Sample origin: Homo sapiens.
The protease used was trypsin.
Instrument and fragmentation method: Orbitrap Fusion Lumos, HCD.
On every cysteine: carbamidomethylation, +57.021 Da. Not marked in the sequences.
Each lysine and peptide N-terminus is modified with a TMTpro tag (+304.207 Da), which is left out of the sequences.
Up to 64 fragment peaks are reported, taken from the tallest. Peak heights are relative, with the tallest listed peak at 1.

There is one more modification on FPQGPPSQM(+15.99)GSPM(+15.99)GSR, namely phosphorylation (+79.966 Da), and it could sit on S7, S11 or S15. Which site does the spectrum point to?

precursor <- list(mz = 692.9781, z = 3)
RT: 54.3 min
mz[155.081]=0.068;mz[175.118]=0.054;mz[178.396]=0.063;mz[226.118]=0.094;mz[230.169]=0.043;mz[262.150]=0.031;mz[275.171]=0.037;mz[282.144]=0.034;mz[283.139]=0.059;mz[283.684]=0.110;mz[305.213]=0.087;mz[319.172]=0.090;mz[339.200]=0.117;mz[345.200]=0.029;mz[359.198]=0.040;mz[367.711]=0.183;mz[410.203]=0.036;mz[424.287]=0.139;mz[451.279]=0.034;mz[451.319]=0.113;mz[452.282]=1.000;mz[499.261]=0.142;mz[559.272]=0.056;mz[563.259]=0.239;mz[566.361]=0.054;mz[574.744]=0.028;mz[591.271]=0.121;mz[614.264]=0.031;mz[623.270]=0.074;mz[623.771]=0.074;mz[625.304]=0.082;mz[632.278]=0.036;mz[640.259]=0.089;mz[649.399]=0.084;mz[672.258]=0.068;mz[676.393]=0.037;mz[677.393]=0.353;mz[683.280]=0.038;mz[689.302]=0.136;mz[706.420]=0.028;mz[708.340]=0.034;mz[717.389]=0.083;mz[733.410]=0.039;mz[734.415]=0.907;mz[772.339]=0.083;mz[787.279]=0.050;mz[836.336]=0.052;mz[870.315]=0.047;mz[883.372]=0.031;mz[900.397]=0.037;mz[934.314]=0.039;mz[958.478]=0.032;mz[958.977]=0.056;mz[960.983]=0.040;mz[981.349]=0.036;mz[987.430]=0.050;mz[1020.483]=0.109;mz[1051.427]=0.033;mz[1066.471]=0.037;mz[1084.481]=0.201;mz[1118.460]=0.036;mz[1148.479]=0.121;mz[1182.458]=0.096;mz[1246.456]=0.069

There is a fit between y7 at 787.279 and y8 at 934.314 and S11, and none between y7 at 787.279 and y8 at 934.314 and S7. ion(s): y2 at 262.150, y3 at 319.172 and y5 at 563.259 | fits: S11 | does not fit: S15. The modification is on S11: FPQGPPSQM(+15.99)GS(+79.97)PM(+15.99)GSR.

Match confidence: 99%
Fragment matches: 155.081 = internal-GP, 175.118 = y1, 226.118 = internal-PQ, 262.150 = y2, 282.144 = internal-PPS, 283.139 = internal-PQG, 305.213 = tag ion, 319.172 = y3, 410.203 = internal-PPSQ, 424.287 = a1, 452.282 = b1, 499.261 = y5-CH4SO, 563.259 = y5, 574.744 = y11-H3PO4²⁺, 623.270 = y12-H3PO4²⁺, 623.771 = y12-H3PO4²⁺ M+1, 632.278 = y6-H3PO4, 640.259 = y12-CH4SO²⁺, 649.399 = a3, 672.258 = y12²⁺, 677.393 = b3, 689.302 = y7-H3PO4, 706.420 = a4, 717.389 = b4-NH3, 734.415 = b4, 787.279 = y7, 836.336 = y8-H3PO4, 870.315 = y8-CH4SO, 934.314 = y8, 1051.427 = y10-H3PO4, 1148.479 = y11-H3PO4, 1182.458 = y11-CH4SO, 1246.456 = y11